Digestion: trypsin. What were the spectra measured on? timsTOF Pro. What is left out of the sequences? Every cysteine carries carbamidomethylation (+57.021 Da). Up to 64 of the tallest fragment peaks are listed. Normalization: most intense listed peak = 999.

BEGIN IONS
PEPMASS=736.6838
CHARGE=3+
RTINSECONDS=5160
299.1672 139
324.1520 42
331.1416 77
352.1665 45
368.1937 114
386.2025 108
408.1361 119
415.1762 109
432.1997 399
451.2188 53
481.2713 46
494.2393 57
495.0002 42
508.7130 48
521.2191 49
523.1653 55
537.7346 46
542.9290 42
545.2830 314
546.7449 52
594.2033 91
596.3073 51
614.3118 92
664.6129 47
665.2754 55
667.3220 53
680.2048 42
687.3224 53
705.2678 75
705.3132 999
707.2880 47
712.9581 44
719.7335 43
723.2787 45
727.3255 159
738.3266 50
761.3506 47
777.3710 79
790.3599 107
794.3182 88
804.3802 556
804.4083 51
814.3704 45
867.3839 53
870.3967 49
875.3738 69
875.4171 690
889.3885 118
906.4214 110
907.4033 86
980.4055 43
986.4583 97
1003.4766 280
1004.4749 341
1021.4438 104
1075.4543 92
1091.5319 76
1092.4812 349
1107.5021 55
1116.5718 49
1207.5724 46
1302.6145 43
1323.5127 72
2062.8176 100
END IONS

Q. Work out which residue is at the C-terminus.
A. R (arginine).

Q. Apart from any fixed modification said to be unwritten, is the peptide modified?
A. No.

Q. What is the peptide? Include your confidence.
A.
#1 NALSLDYEDALQAVCLPCR, 99%

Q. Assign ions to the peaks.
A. 432.1997 y3 | 545.2830 y4 | 705.3132 y5 | 804.3802 y6 | 875.4171 y7 | 1003.4766 y8 | 1116.5718 y9 | 1302.6145 y11 | 299.1672 b3 | 386.2025 b4 | 614.3118 b6 | 777.3710 b7 | 906.4214 b8 | 1021.4438 b9 | 1092.4812 b10 | 415.1762 y3-NH3 | 986.4583 y8-NH3 | 368.1937 b4-H2O | 481.2713 b5-H2O | 596.3073 b6-H2O | 889.3885 b8-NH3 | 1075.4543 b10-NH3 | 331.1416 internal AVC | 408.1361 internal DYE | 521.2191 internal LDYE | 523.1653 internal DYED | 1004.4749 y8 isotope

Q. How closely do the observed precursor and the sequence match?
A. The deviation from the calculated m/z of 736.6856 is -2.5 ppm.